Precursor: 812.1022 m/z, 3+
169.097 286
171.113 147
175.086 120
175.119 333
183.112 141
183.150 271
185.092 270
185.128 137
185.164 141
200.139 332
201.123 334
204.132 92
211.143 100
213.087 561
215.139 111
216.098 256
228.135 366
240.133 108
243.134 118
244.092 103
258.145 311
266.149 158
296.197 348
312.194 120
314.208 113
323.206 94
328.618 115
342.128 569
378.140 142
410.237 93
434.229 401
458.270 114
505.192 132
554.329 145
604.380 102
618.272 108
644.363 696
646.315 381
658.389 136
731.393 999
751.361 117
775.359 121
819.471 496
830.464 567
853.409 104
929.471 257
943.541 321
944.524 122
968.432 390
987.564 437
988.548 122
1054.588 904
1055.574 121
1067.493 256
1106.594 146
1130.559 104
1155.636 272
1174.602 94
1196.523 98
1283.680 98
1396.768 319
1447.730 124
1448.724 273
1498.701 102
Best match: [Carbamidomethyl]-ASKPLPPAPAPDEYLVSPITGEK (very weak, 30%) / other (moderate, 70%)
Measured neutral mass: 2433.285 Da
Assigned peaks: 216.098 [b2]; 240.133 [internal APA]; 258.145 [y2-H2O]; 266.149 [internal PPA]; 312.194 [internal PIT]; 342.128 [internal PDE]; 410.237 [b8^2]; 434.229 [y4]; 505.192 [internal PDEY]; 554.329 [b5]; 618.272 [internal PDEYL]; 644.363 [y6]; 731.393 [y7]; 751.361 [y14-NH3^2]; 819.471 [b8]; 830.464 [y8]; 943.541 [y9]; 987.564 [b10]; 1106.594 [y10]; 1447.730 [y13]

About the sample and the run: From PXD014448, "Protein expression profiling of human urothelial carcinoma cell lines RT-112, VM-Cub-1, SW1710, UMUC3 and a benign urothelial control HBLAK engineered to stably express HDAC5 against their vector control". Sampled organism(s): Homo sapiens. Cells lysed in urea/thiourea/CHAPS buffer, proteins stacked in acrylamide gel, in-gel trypsin digestion; label-free LC-MS on Ultimate 3000 RSLC with 2 h gradient and Q Exactive Plus, data-dependent top10; MaxQuant LFQ. Sample details: strain: RT-112; material: cultured cells; genotype: HDAC5 overexpression (lentiviral); health: urothelial carcinoma; medium: DMEM GlutaMAX with 10% fetal calf serum. For digestion, trypsin was used. The experiment used HCD for fragmentation.